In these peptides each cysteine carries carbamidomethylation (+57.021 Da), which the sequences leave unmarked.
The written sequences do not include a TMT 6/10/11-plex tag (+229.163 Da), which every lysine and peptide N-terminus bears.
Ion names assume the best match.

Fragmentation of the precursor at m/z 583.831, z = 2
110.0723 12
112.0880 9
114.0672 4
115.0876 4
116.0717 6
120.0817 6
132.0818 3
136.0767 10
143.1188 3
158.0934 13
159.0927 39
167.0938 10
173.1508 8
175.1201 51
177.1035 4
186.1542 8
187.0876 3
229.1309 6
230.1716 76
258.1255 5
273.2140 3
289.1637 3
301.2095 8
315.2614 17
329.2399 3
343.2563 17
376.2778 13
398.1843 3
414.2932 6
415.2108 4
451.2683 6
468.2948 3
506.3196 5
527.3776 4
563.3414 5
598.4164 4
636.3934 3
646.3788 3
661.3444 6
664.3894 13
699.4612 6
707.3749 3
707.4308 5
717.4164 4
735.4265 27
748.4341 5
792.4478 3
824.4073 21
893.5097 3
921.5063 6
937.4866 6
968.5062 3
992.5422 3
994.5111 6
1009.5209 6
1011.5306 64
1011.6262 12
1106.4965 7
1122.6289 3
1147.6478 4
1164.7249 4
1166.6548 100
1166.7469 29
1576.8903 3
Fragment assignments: y1 175.1201; y6 661.3444; y7 824.4073; b1 343.2563; b2 506.3196; b3 563.3414; b4 664.3894; b5 735.4265; b6 921.5063; b7 992.5422; y1-NH3 158.0934; y2-NH3 229.1309; y3-NH3 415.2108; b4-H2O 646.3788; b5-H2O 717.4164; a1 315.2614; a4 636.3934; a5 707.4308; a6 893.5097; precursor 1166.6548; R-NH3 immonium 112.0880; Y immonium 136.0767; W immonium 159.0927; whole tag 230.1716
Candidate sequences:
  IYGTAWAR | secure, 99%
Formula: C52[13C]4H84N13[15N]O13
Monoisotopic mass: 1165.6447 Da
Explained intensity: 61%
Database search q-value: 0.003
Measured neutral mass: 1165.647 Da
Stretches of unproven order: none

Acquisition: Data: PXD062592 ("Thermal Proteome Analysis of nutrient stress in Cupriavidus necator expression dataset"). Origin (species): Cupriavidus necator H16. Recorded for this sample: strain: H16; material: cells. Protease for the digest: trypsin. The data come from Q Exactive. Multiply charged fragments may be listed at their singly charged m/z, since the data were charge-deconvoluted.